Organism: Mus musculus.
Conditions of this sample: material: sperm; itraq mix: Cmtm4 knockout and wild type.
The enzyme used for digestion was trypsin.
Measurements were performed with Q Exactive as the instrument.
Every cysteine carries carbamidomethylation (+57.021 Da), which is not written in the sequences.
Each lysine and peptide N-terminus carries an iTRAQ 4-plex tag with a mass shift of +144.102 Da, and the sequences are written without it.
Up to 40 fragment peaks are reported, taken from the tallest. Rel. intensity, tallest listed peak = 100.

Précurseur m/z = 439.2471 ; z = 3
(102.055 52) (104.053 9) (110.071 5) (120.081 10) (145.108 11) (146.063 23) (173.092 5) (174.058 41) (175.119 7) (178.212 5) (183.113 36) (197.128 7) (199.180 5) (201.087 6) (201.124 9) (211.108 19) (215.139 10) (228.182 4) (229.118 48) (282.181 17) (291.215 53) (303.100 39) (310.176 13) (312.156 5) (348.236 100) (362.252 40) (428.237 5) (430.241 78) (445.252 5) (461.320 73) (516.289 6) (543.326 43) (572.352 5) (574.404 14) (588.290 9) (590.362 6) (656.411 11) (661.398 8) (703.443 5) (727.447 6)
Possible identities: {"GWEAVLAAAQR": 0.65}
Fragment matches:
(102.055 52)(E immonium) (104.053 9)(none) (110.071 5)(none) (120.081 10)(none) (145.108 11)(tag ion) (146.063 23)(none) (173.092 5)(none) (174.058 41)(none) (175.119 7)(y(1)) (178.212 5)(none) (183.113 36)(none) (197.128 7)(none) (199.180 5)(none) (201.087 6)(none) (201.124 9)(none) (211.108 19)(none) (215.139 10)(none) (228.182 4)(none) (229.118 48)(none) (282.181 17)(none) (291.215 53)(none) (303.100 39)(none) (310.176 13)(y(9)^3) (312.156 5)(none) (348.236 100)(none) (362.252 40)(none) (428.237 5)(none) (430.241 78)(none) (445.252 5)(y(4)) (461.320 73)(none) (516.289 6)(y(5)) (543.326 43)(none) (572.352 5)(none) (574.404 14)(none) (588.290 9)(b(4)) (590.362 6)(none) (656.411 11)(none) (661.398 8)(none) (703.443 5)(none) (727.447 6)(none)